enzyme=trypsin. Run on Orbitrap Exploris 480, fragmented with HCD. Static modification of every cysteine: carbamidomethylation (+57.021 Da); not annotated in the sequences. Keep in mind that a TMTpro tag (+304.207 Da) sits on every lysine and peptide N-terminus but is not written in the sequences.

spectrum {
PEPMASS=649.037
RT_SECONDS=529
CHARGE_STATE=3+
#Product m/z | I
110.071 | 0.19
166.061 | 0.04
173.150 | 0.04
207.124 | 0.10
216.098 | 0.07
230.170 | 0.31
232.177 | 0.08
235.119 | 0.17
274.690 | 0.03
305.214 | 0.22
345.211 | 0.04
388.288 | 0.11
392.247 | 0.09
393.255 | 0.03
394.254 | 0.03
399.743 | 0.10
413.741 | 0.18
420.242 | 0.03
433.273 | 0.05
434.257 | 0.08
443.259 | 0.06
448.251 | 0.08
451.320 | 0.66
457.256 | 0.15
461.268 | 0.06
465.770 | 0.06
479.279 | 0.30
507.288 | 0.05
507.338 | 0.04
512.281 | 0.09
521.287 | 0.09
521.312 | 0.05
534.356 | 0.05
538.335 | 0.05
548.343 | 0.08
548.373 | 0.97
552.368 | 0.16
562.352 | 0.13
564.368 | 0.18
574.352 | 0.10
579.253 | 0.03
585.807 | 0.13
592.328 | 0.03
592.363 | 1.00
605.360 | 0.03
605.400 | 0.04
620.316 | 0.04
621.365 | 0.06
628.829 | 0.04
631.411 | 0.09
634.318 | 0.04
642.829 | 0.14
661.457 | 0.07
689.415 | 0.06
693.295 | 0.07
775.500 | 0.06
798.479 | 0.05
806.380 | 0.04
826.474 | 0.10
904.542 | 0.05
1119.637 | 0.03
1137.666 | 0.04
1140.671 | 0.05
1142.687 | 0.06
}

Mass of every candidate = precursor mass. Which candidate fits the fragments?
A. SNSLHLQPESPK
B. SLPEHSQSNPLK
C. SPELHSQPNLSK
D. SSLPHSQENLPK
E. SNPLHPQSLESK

D

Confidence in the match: 0.99
Interpreted peaks:
- imm. H, 110.071
- internal PH-CO, 207.124
- internal SQ, 216.098
- internal PH, 235.119
- y2²⁺, 274.690
- tag ion, 305.214
- b1, 392.247
- b5²⁺, 413.741
- b6-H2O²⁺, 448.251
- y1, 451.320
- b6²⁺, 457.256
- b2-H2O, 461.268
- b2, 479.279
- b7-H2O²⁺, 512.281
- b7²⁺, 521.287
- y2, 548.373
- a3, 564.368
- b3-H2O, 574.352
- internal PHSQE, 579.253
- b8²⁺, 585.807
- b3, 592.363
- b9-NH3²⁺, 634.318
- b9²⁺, 642.829
- y3, 661.457
- b4, 689.415
- internal PHSQEN, 693.295
- y4, 775.500
- a5, 798.479
- b5, 826.474
- y5, 904.542
- y7, 1119.637